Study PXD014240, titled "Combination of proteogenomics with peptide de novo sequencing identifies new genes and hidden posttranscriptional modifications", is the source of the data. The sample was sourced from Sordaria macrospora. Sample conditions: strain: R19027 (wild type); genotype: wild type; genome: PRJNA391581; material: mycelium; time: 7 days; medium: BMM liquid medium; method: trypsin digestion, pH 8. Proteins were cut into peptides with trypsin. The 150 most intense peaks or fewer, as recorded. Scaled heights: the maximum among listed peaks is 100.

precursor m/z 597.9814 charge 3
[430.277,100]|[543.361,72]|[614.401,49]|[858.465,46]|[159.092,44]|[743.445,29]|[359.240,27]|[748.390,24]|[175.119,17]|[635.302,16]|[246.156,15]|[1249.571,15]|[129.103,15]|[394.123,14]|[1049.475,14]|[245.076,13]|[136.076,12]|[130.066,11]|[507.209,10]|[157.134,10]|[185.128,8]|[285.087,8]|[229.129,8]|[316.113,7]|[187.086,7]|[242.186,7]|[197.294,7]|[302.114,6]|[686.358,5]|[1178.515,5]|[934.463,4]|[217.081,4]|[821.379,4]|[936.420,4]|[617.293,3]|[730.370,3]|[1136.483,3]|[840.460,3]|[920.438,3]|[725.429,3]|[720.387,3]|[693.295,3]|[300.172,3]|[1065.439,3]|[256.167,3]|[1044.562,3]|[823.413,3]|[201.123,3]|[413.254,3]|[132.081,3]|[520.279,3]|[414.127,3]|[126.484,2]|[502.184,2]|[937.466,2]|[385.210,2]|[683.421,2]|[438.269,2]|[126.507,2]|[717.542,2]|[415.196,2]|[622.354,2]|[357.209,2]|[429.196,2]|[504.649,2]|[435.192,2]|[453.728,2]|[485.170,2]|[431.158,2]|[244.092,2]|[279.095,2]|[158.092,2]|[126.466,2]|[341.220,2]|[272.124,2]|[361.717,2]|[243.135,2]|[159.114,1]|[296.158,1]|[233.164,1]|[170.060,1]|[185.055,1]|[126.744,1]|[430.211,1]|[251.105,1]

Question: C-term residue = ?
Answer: Arginine (R)

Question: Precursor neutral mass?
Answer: Neutral mass: 1790.922 Da; formula: (m/z − 1.00728) × 3.

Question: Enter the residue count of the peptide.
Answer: A total of 15 residues.

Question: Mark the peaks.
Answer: 175.119 y1 +R, 246.156 y2 +A, 359.240 y3 +L, 430.277 y4 +A, 543.361 y5 +I, 614.401 y6 +A, 743.445 y7 +E, 858.465 y8 +D, 1044.562 y9 +W, 242.186 b2 +LK, 357.209 b3 +D, 520.279 b4 +Y, 635.302 b5 +D, 748.390 b6 +L, 934.463 b7 +W, 1249.571 b10 +DEA, 158.092 y1-NH3, 229.129 y2-NH3, 413.254 y4-NH3, 725.429 y7-H2O, 840.460 y8-H2O, 617.293 b5-H2O, 730.370 b6-H2O, 720.387 a6, 157.134 internal-AI-CO, 185.128 internal-AI, 217.081 internal-DE-CO, 245.076 internal-DE, 256.167 internal-AIA, 279.095 internal-DY, 300.172 internal-LW, 302.114 internal-WD, 316.113 internal-DEA, 385.210 internal-EAIA, 394.123 internal-DYD, 415.196 internal-DLW, 429.196 internal-DEAI, 431.158 internal-WDE, 507.209 internal-DYDL, 136.076 immonium Y, 159.092 immonium W

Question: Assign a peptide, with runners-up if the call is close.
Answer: LKDYDLWDEAIALAR (98%)

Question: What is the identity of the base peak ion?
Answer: That peak, m/z 430.277, is y4: the last 4 residues (ALAR), charge 1+.